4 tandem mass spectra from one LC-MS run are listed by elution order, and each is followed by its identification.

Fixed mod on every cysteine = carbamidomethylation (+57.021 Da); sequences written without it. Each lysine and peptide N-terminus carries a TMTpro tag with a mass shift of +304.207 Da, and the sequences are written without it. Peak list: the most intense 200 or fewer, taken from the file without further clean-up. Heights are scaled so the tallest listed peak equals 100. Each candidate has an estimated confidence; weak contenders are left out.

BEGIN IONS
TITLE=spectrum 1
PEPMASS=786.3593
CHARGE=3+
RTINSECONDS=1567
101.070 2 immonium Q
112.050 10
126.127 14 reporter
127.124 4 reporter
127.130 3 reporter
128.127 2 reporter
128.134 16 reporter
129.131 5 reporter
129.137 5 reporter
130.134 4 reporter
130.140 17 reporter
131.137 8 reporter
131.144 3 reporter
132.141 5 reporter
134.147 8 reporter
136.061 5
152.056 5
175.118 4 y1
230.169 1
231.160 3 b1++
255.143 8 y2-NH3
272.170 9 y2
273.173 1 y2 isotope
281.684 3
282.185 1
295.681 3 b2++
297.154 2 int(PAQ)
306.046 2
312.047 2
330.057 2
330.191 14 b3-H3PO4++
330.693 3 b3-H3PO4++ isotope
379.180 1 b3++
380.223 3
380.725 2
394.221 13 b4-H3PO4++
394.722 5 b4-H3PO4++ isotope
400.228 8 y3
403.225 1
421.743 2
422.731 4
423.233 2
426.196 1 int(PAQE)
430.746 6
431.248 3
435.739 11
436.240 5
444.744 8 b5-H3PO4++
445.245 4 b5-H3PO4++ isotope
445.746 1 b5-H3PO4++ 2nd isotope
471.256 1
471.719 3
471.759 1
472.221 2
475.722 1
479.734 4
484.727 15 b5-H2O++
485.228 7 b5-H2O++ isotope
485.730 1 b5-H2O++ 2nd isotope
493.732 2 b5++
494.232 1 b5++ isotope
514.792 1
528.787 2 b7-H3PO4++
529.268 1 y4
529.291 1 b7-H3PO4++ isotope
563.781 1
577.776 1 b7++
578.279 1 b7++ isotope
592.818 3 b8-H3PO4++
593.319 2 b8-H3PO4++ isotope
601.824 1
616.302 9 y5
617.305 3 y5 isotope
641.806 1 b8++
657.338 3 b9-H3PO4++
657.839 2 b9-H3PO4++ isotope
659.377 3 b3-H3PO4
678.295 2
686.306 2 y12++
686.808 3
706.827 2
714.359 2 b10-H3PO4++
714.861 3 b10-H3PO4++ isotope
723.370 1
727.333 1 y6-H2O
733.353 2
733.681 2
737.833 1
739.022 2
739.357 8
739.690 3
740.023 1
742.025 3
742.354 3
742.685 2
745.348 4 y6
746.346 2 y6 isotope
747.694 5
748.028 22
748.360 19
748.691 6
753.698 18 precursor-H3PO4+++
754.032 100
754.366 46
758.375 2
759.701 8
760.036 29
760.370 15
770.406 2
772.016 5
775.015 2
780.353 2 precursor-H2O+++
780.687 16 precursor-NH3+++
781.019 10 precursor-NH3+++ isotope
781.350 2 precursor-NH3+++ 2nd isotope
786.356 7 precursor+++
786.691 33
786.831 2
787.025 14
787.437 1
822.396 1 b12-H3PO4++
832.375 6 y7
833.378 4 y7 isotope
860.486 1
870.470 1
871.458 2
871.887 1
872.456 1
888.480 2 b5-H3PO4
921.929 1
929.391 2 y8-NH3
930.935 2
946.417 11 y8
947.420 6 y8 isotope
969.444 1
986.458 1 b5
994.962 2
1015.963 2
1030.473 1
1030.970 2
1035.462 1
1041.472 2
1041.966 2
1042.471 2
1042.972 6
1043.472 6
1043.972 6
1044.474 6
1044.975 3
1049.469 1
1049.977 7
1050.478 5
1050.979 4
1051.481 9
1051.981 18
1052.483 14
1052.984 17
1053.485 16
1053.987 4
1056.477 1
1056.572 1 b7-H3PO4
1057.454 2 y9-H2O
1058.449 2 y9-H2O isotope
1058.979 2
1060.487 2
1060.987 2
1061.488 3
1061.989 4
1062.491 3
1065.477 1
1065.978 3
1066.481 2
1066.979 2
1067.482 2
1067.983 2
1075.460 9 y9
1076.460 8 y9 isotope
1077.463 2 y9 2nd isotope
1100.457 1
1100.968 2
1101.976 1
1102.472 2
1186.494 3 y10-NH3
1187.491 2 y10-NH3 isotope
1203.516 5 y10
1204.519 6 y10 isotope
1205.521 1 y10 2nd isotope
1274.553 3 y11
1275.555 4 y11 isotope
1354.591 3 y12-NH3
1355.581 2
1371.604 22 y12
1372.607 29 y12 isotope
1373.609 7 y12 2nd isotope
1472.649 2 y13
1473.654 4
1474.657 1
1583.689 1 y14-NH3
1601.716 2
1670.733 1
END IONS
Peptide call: RES[Phospho]QTPAQENSESEQPR
ID confidence: near certain, 99%

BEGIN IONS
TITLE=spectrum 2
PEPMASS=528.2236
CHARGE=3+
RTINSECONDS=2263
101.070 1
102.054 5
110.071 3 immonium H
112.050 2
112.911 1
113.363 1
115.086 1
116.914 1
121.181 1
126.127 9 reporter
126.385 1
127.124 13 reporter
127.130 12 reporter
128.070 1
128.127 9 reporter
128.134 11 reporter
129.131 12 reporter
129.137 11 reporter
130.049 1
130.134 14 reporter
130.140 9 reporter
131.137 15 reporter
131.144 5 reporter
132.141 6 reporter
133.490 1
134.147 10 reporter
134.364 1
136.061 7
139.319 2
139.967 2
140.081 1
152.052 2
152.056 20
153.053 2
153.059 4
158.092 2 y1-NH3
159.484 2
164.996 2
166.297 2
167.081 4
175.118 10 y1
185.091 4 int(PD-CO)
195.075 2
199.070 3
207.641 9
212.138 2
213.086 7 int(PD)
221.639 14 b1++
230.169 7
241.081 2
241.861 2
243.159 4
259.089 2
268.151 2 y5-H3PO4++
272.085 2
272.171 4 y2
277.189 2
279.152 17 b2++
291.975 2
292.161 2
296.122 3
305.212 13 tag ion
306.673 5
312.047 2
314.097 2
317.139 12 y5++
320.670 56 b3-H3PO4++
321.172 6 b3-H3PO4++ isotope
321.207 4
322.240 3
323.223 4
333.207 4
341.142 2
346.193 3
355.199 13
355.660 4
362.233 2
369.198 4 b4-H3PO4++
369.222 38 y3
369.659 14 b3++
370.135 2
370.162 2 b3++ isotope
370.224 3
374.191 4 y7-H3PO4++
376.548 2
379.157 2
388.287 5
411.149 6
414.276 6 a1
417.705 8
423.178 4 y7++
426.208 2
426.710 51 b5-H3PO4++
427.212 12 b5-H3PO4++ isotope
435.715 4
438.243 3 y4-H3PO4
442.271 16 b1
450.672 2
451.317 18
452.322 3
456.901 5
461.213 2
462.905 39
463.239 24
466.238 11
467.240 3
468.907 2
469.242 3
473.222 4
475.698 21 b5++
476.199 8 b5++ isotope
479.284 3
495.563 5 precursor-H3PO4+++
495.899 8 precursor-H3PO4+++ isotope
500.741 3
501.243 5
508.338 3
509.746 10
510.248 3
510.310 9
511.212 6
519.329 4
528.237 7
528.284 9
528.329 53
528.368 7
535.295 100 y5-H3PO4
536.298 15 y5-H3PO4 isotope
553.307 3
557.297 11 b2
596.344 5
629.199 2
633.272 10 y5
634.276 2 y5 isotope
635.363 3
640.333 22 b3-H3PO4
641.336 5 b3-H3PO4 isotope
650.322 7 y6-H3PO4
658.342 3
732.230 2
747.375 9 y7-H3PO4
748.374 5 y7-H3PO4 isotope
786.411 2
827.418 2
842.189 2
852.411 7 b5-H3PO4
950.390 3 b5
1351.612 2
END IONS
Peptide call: HDT[Phospho]PDPS[Phospho]PPR
ID confidence: near certain, 99%

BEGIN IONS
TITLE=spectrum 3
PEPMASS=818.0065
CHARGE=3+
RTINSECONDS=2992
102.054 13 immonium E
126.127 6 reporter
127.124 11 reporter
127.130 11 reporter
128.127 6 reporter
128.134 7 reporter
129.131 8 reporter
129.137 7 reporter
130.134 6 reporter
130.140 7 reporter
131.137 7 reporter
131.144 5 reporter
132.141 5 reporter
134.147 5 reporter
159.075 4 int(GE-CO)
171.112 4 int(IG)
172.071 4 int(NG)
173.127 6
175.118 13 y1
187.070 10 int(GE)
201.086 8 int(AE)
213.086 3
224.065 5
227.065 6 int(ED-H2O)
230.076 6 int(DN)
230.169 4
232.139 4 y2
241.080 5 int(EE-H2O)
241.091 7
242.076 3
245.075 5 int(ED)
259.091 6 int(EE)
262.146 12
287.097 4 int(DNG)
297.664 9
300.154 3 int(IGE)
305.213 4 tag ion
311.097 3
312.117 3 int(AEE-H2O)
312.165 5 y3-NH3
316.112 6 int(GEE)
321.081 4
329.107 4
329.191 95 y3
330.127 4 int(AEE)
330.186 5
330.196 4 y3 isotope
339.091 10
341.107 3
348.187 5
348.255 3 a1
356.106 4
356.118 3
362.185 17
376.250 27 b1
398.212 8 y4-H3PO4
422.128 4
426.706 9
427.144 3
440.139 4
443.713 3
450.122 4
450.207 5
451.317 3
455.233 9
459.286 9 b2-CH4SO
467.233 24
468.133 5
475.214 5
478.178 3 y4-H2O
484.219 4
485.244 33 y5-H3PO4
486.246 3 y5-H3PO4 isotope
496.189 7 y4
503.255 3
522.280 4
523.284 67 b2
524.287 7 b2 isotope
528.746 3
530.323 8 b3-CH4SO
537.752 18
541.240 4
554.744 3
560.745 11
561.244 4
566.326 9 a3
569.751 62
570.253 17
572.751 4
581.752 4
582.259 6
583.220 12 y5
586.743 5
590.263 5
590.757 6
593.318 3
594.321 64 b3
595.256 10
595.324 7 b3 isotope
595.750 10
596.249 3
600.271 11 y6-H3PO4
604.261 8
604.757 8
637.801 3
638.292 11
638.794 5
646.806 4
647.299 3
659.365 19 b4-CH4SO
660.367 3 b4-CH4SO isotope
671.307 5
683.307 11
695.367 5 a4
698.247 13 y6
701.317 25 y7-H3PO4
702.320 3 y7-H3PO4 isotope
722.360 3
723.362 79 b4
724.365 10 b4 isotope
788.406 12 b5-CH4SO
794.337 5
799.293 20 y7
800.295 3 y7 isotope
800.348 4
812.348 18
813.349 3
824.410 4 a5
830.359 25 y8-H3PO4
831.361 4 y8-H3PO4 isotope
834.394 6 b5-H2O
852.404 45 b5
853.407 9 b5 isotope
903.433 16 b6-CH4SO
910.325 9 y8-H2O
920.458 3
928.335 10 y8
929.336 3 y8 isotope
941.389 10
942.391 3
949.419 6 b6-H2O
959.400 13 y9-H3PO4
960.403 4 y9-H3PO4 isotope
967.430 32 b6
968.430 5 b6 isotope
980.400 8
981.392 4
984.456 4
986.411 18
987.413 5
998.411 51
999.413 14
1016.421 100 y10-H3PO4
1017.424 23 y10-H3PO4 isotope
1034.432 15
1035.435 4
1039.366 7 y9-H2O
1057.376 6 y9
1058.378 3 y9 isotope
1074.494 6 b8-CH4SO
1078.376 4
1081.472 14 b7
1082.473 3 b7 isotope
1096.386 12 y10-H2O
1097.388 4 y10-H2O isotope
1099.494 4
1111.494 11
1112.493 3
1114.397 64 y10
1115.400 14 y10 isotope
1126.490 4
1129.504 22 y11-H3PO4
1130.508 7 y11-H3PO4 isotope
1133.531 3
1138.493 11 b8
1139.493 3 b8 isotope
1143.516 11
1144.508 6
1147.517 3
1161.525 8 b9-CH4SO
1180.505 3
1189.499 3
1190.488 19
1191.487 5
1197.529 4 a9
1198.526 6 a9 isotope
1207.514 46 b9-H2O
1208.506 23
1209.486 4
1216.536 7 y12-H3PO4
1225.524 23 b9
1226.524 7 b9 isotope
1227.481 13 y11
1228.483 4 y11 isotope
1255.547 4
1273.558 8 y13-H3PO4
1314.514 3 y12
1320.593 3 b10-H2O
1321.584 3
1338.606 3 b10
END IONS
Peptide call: AM[Oxidation]AEEDNGSIGEETDSS[Phospho]PGR
ID confidence: near certain, 98%

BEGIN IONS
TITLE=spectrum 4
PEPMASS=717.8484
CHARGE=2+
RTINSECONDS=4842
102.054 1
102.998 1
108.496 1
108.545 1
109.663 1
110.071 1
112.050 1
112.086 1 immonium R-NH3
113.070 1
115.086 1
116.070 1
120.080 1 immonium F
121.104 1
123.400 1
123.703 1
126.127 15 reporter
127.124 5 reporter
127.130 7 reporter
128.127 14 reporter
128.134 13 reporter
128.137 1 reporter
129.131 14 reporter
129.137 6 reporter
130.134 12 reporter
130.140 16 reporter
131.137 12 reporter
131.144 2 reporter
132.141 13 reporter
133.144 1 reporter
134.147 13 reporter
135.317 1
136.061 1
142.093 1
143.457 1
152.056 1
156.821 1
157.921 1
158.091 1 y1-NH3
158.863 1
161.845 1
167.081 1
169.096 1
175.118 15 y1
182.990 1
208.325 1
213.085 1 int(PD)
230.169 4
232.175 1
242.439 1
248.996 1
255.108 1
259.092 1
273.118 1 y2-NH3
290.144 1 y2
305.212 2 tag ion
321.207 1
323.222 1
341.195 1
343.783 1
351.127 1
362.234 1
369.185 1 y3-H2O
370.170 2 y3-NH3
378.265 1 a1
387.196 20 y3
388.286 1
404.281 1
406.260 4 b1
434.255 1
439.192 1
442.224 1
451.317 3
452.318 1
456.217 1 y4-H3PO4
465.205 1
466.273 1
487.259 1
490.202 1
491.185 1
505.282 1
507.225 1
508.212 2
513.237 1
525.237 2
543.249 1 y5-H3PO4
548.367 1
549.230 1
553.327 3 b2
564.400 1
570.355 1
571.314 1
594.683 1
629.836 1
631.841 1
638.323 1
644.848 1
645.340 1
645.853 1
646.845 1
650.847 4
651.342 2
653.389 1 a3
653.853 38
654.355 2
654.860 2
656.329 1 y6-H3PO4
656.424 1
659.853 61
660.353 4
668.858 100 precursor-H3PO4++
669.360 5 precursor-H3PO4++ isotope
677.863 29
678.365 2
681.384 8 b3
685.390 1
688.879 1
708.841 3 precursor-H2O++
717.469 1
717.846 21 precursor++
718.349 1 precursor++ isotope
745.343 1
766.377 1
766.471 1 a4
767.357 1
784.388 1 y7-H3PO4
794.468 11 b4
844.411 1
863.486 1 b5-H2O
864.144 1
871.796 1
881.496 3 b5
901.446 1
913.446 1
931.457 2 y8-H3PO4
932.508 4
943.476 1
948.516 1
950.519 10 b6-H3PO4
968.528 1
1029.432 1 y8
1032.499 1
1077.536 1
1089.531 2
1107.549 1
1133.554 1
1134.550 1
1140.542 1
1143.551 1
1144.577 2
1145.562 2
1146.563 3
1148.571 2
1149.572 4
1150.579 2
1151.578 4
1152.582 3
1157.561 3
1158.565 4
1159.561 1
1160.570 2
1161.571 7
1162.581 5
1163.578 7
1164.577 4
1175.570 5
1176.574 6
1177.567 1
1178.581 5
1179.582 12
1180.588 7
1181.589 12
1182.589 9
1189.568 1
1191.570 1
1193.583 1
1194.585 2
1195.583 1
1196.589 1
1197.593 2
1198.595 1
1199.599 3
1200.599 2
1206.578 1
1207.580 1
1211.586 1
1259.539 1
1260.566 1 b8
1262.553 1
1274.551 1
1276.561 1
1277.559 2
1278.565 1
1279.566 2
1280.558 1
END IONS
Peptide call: TFQLSS[Phospho]PDR
ID confidence: near certain, 99%

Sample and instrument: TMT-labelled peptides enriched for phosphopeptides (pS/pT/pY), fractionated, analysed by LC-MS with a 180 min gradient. Recorded for this sample: fraction: 1. Protein digestion was performed with trypsin. The method of fragmentation was HCD.